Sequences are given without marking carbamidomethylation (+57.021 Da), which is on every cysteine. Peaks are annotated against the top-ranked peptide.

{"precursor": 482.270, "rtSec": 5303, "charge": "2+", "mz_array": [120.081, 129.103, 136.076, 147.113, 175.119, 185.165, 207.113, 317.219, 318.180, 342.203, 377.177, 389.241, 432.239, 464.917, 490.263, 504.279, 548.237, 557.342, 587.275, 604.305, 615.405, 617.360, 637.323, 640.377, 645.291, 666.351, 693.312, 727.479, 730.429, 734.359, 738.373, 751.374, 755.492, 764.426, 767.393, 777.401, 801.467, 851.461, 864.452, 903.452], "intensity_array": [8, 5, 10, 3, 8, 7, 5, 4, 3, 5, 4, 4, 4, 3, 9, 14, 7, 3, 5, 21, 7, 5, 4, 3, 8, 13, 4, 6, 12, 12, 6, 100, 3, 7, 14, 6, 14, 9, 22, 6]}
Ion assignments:
y(6): 751.374
y(7): 864.452
y(5): 604.305
y(4): 490.263
imm. F: 120.081
y(1): 175.119
a(2): 185.165
y(5)-NH3: 587.275
y(3): 377.177
Rank 1: VIFNLSDR
Estimated confidence: 0.99
Alternative assignments: none found
PTMs: none
Bond coverage: 6 of 7
Protein: Putative transmembrane protein (BN1205_003750, B6KH38)
Residues: 201-208
Taxon: Toxoplasma gondii
Precursor neutral mass: 962.525 Da

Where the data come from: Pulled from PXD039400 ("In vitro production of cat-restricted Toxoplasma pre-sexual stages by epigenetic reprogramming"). Species in the dataset: Homo sapiens and Toxoplasma gondii RH. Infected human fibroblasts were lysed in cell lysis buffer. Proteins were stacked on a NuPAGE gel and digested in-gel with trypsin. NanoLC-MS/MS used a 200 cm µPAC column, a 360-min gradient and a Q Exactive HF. The digesting enzyme was trypsin. The mass spectrometer was Q Exactive HF.